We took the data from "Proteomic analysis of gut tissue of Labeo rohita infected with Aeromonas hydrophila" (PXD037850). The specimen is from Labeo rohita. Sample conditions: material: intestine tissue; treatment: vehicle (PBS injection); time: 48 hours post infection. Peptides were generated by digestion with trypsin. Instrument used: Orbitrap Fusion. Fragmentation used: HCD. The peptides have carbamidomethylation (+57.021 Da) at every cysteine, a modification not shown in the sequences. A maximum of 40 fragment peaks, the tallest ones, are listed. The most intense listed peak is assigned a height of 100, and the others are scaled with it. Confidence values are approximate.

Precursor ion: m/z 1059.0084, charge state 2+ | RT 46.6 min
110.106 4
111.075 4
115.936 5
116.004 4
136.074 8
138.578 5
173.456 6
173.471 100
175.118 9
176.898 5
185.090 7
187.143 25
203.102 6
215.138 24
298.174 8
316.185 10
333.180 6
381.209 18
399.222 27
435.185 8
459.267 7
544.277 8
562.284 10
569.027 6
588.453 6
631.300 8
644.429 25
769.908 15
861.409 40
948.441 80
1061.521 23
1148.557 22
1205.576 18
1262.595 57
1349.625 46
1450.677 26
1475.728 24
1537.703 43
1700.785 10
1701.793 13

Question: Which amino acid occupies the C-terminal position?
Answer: It is arginine (R).

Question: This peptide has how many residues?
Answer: It has 24 residues.

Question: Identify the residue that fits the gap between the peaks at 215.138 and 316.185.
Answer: That is a gap of 101.047, so it matches threonine (T) (residue mass 101.048).

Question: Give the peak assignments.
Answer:
| m/z | ion |
|---|---|
| 175.118 | y1 |
| 459.267 | y5 |
| 861.409 | y11 |
| 948.441 | y12 |
| 1061.521 | y13 |
| 1148.557 | y14 |
| 1205.576 | y15 |
| 1262.595 | y16 |
| 1349.625 | y17 |
| 1450.677 | y18 |
| 1537.703 | y19 |
| 1700.785 | y20 |
| 215.138 | b2 |
| 316.185 | b3 |
| 298.174 | b3-H2O |
| 399.222 | b4-H2O |
| 562.284 | b5-H2O |
| 187.143 | a2 |
| 185.090 | internal TT-H2O |
| 203.102 | internal TT |
| 136.074 | Imm-Y |
| 1701.793 | y20 iso1 |

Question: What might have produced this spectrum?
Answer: TITTYSTSGGSISGGGGSSGGGIR (confidence 0.99)

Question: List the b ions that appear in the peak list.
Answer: b2 and b3.